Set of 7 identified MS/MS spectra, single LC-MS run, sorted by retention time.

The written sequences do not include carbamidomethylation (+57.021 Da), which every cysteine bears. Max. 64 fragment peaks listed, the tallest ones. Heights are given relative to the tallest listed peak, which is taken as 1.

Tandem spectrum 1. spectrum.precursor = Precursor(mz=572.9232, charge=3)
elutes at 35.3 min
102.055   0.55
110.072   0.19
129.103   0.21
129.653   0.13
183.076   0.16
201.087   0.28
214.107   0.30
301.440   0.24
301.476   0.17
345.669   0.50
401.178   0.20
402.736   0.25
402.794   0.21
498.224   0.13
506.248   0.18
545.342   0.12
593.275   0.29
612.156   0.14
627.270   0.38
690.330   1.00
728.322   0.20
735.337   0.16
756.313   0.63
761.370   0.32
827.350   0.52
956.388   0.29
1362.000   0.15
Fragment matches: 506.248 [y4], 593.275 [y5 +S], 690.330 [y6 +P], 345.669 [y6++], 761.370 [y7 +A], 401.178 [b3 +ERD], 498.224 [b4 +P], 627.270 [b5 +E], 756.313 [b6 +E], 827.350 [b7 +A], 956.388 [b8 +E], 129.103 [y1-H2O], 102.055 [a1], 728.322 [a6], 183.076 [int EA-H2O], 201.087 [int EA]
Matches:
1. ERDPEEAEAPSTEEK | 99%
Explained intensity: 74% | Bond coverage: 9 of 14 | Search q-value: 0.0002 | Neutral mass: 1715.748 Da | Stretches of unproven order: E1-D3, T12-K15

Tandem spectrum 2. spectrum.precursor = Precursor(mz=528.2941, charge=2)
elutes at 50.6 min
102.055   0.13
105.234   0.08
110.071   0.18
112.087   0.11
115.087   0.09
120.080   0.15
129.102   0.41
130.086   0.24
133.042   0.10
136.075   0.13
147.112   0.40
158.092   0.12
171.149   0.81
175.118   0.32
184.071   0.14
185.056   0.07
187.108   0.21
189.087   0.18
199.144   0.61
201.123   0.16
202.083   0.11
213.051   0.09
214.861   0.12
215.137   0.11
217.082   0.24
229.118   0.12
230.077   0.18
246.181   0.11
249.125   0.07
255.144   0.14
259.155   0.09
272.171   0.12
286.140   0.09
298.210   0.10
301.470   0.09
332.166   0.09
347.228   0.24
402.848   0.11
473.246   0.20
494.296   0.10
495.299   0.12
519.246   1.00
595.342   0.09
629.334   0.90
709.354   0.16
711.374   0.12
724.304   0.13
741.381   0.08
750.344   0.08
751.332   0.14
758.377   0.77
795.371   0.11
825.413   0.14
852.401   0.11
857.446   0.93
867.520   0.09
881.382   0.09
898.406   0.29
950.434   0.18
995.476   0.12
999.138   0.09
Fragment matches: 175.118 [y1 +R], 272.171 [y2 +P], 473.246 [y4 +SN], 629.334 [y6 +GV], 758.377 [y7 +E], 857.446 [y8 +V], 199.144 [b2 +VV], 298.210 [b3 +V], 158.092 [y1-NH3], 255.144 [y2-NH3], 171.149 [a2], 286.140 [int VEG], 102.055 [immonium E], 112.087 [immonium R-NH3]
Matches:
1. VVVEGVSNPR | 99%
Explained intensity: 41% | Bond coverage: 6 of 9 | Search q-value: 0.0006 | Neutral mass: 1054.574 Da | Stretches of unproven order: G5-V6, S7-N8

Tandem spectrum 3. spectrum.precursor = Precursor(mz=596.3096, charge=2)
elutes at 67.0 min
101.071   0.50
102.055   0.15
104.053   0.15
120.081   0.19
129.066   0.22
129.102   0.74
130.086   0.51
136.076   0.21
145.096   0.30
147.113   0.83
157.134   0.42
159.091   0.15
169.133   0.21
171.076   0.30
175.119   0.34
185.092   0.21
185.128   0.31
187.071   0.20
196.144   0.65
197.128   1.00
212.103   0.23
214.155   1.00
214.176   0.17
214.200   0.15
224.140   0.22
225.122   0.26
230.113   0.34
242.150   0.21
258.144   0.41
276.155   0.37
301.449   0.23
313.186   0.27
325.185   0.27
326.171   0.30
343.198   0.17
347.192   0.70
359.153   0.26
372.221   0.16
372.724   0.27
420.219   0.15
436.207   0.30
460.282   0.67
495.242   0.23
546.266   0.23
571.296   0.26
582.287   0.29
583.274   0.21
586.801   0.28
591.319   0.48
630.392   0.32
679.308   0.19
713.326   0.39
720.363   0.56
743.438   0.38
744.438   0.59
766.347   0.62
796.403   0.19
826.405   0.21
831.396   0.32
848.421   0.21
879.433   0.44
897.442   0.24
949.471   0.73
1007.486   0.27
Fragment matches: 175.119 [y1 +R], 420.219 [y4 +GTS], 679.308 [y6 +MQ], 766.347 [y7 +S], 879.433 [y8 +L], 1007.486 [y9 +Q], 185.128 [b2 +AI], 313.186 [b3 +Q], 495.242 [y9-H2O++], 157.134 [a2], 101.071 [immonium Q], 104.053 [immonium M]
Matches:
1. AIQLSMQGTSR | 95%
Explained intensity: 17% | Bond coverage: 6 of 10 | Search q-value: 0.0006 | Neutral mass: 1190.605 Da | Stretches of unproven order: A1-I2, M6-Q7, G8-S10

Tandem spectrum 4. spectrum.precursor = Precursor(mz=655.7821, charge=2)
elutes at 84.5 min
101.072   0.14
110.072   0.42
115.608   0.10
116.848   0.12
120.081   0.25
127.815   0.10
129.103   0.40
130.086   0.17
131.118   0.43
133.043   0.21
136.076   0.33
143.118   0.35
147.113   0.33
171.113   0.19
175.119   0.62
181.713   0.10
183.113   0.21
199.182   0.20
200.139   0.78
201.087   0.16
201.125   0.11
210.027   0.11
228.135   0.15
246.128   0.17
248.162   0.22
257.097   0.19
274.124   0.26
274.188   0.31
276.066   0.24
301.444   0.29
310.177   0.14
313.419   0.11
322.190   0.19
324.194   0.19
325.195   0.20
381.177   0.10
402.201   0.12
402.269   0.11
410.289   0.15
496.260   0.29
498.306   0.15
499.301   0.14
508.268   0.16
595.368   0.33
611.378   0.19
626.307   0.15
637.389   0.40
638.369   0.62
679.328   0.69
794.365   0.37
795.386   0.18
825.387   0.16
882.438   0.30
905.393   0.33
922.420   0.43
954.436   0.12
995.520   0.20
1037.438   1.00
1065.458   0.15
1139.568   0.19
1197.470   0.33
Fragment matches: 175.119 [y1 +R], 322.190 [y2 +F], 508.268 [y3 +W], 679.328 [y5 +GN], 794.365 [y6 +D], 922.420 [y7 +Q], 1037.438 [y8 +D], 1197.470 [y9 +C], 274.124 [b2 +IC], 905.393 [y7-NH3], 246.128 [a2], 101.072 [immonium Q], 120.081 [immonium F], 133.043 [immonium C(cam)]
Matches:
1. ICDQDGNWFR | 99%
Explained intensity: 32% | Bond coverage: 8 of 9 | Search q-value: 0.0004 | Neutral mass: 1309.550 Da | Stretches of unproven order: G6-N7

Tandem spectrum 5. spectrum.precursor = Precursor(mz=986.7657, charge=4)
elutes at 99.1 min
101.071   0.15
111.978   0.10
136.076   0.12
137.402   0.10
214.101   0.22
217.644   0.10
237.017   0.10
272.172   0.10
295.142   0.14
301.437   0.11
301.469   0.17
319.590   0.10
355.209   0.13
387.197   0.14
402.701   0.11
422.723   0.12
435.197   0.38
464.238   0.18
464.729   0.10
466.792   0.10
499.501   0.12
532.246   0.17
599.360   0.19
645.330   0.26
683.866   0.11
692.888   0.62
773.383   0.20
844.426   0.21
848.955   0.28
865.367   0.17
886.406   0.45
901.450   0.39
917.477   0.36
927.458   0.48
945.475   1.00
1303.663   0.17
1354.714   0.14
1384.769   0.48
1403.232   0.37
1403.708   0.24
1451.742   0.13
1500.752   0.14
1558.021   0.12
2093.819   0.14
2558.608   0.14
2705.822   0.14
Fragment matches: 355.209 [y3 +HAK], 1384.769 [y14], 692.888 [y14++], 848.955 [y17++ +PSQ], 1354.714 [y26++], 1403.232 [y27++ +P], 1451.742 [y28++ +P], 435.197 [b3 +RYD], 532.246 [b4 +P], 645.330 [b5 +L], 773.383 [b6 +Q], 387.197 [b6++], 844.426 [b7 +A], 422.723 [b7++], 945.475 [b8 +T], 927.458 [b8-H2O], 464.238 [b8-H2O++], 464.729 [b8-NH3++], 917.477 [a8], 101.071 [immonium Q], 136.076 [immonium Y]
Matches:
1. RYDPLQATPPPPPLPTQYSQPSQPGPSTALGLHVHAK | 90%
Explained intensity: 60% | Bond coverage: 12 of 36 | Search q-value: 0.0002 | Neutral mass: 3943.034 Da | Stretches of unproven order: R1-D3, P12-Q20, P21-Q23, P24-V34, H35-K37

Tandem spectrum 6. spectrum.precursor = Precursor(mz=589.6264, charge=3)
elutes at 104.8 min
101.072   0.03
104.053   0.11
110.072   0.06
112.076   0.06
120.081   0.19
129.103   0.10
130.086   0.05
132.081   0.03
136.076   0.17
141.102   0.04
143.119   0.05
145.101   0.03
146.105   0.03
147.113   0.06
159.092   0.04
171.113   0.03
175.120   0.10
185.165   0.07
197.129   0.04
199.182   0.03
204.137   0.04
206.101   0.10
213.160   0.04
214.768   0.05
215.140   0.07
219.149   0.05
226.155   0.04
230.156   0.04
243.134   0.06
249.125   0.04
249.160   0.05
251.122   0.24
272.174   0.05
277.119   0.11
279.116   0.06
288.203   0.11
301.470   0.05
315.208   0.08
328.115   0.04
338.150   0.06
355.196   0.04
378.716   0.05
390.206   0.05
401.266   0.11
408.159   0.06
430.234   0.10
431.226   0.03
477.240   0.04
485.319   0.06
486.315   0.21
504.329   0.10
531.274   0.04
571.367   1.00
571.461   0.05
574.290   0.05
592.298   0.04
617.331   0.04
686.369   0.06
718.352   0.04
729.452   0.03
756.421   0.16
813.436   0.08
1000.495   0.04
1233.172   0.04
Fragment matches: 147.113 [y1 +K], 430.234 [y4 +PGE], 531.274 [y5 +T], 756.421 [y7 +PK], 378.716 [y7++], 1000.495 [y9 +ED], 574.290 [y10++ +F], 279.116 [b2 +MF], 408.159 [b3 +E], 129.103 [y1-H2O], 130.086 [y1-NH3], 251.122 [a2], 104.053 [immonium M], 120.081 [immonium F]
Matches:
1. MFEIVFEDPKTPGEK | 99%
Explained intensity: 25% | Bond coverage: 8 of 14 | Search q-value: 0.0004 | Neutral mass: 1765.857 Da | Stretches of unproven order: M1-F2, I4-V5, E7-D8, P9-K10, P12-E14

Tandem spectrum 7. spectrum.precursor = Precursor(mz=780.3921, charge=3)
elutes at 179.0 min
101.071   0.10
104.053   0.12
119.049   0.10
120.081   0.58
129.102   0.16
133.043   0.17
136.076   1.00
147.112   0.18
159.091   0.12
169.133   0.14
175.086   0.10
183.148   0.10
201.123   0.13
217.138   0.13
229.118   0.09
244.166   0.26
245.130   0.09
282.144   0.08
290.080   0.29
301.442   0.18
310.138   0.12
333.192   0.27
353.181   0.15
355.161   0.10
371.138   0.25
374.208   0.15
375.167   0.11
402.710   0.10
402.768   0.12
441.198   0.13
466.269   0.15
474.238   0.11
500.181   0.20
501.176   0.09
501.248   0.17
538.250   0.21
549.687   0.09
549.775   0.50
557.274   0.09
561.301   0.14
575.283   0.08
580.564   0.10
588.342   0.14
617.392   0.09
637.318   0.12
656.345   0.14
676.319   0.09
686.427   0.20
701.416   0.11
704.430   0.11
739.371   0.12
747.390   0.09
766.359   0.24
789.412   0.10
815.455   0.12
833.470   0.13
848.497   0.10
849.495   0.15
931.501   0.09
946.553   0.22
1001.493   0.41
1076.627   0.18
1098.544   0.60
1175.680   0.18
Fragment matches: 147.112 [y1 +K], 333.192 [y2 +W], 561.301 [y4 +VE], 789.412 [y6 +ID], 1001.493 [y8 +PD], 501.248 [y8++], 1098.544 [y9 +P], 549.775 [y9++], 129.102 [y1-H2O], 656.345 [b6-H2O], 310.138 [int PPD], 375.167 [int ITC], 441.198 [int PDID], 474.238 [int TCLV], 538.250 [int PPDID], 637.318 [int PPDIDV], 120.081 [immonium F], 133.043 [immonium C(cam)], 136.076 [immonium Y], 159.091 [immonium W]
Matches:
1. VSITCLVTGFYPPDIDVEWK | 90%
Explained intensity: 47% | Bond coverage: 6 of 19 | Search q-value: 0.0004 | Neutral mass: 2338.154 Da | Stretches of unproven order: V1-Y11, P13-D14, I15-D16, V17-E18

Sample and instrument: This one is from Sus scrofa domesticus. enzyme=trypsin. MS/MS on Q Exactive HF, fragmentation by HCD.